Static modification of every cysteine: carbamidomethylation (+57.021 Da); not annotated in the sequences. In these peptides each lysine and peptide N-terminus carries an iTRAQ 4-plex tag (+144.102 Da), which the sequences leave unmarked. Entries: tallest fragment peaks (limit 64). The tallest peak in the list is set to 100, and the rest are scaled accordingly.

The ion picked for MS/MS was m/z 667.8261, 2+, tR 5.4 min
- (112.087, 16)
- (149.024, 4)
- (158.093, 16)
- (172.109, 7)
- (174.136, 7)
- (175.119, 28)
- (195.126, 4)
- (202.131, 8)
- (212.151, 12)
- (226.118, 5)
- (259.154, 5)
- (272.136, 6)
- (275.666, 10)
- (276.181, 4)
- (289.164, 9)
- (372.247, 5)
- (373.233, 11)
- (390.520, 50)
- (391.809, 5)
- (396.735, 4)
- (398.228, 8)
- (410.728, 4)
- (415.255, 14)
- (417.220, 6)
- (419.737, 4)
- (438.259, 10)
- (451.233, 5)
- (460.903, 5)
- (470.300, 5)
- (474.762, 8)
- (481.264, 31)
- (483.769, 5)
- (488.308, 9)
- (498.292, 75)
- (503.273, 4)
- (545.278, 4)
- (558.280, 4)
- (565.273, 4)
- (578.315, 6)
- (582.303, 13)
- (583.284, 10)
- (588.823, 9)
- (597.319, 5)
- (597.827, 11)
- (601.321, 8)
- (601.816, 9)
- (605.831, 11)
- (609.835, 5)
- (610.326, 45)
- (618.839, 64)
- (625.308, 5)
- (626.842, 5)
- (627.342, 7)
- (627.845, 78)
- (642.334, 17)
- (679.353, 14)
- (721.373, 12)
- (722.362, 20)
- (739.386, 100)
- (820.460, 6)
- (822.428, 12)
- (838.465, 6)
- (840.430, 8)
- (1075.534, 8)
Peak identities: imm. R-NH3 (112.087) | y1-NH3 (158.093) | a1 (174.136) | y1 (175.119) | b1 (202.131) | int(PQ) (226.118) | b2 (259.154) | y3-NH3 (272.136) | y3 (289.164) | b3-NH3 (398.228) | b7-H3PO4^2 (410.728) | b3 (415.255) | y4 (417.220) | int(PPQQ) (451.233) | b8-H3PO4^2 (474.762) | b4-H3PO4 (498.292) | b9-H3PO4^2 (503.273) | y5 (545.278) | int(PPQQGG) (565.273) | p-H3PO4^2 (618.839) | y6-NH3 (625.308) | y6 (642.334) | y7-NH3 (722.362) | y7 (739.386) | b7-H3PO4 (820.460) | y8-H3PO4 (822.428)
Rank 1: GGRT[Phospho]PPQQGGR
Match confidence: very strong
Mods: phosphorylation on T4
Formula: C48[13C]3H88N20[15N]O19P
Mass error: +0.2 ppm
Bonds covered: 9 of 10
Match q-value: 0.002
Measured neutral mass: 1333.638 Da
Residues whose order the peaks leave open: none

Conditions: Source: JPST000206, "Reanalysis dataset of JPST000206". Sampled organism(s): Homo sapiens. Conditions of this sample: strain: HCT116; material: cells; extract: IMAC phosphopeptide enrichment; itraq mix: metastatic clone (116, 117) and non-metastatic parent clone (114, 115). The protein sample was treated with trypsin for digestion. MS/MS acquired on LTQ Orbitrap Velos.